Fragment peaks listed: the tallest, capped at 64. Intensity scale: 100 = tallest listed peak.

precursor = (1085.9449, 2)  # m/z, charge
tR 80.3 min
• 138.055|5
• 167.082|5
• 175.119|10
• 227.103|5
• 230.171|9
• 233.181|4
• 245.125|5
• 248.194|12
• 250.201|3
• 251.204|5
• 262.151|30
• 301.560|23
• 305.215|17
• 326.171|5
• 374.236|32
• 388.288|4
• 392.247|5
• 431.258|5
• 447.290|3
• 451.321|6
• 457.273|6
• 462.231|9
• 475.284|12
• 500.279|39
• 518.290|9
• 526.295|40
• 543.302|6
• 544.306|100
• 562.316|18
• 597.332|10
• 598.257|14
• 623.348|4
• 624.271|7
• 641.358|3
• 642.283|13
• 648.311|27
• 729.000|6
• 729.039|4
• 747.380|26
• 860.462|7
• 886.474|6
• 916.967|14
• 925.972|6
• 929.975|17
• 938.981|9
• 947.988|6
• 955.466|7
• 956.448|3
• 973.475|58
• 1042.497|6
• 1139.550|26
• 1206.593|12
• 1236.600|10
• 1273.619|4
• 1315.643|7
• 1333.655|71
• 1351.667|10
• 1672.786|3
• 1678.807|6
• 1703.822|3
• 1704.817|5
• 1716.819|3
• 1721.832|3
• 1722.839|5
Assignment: (tmtpro)-ST(ph)S(ph)PPPS(ph)PEVWAESR
How sure: fairly high, 85%
Alternatives: (tmtpro)-S(ph)TS(ph)PPPS(ph)PEVWAESR, very low, 15%
Too few site-determining ions to place the modification firmly.
Modified residues: a TMTpro tag on the N-terminus, phosphorylation on T2, phosphorylation on S3 and phosphorylation on S7
Chemical formula: C79[13C]7H135N20[15N]2O37P3
Mass error: +0.3 ppm
Share of listed intensity explained: 40%
Cleavages seen: 7 of 14
Organism: Mus musculus
Marked peaks (top candidate): 175.119 y1, 262.151 y2, 462.231 y4, 648.311 y5, 747.380 y6, 973.475 y8, 392.247 b1, 245.125 y2-17, 955.466 y8-18, 956.448 y8-17, 1042.497 y9-98, 1139.550 y10-98, 1236.600 y11-98, 1333.655 y12-98, 475.284 b2-98, 642.283 b3-98, 326.171 internal PEV, 305.215 whole tag

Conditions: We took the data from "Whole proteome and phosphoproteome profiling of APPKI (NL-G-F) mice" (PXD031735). Taxon: Mus musculus. Sample details: material: brain. Proteolysis: trypsin. Fragmentation was carried out by HCD, with Q Exactive HF as the instrument.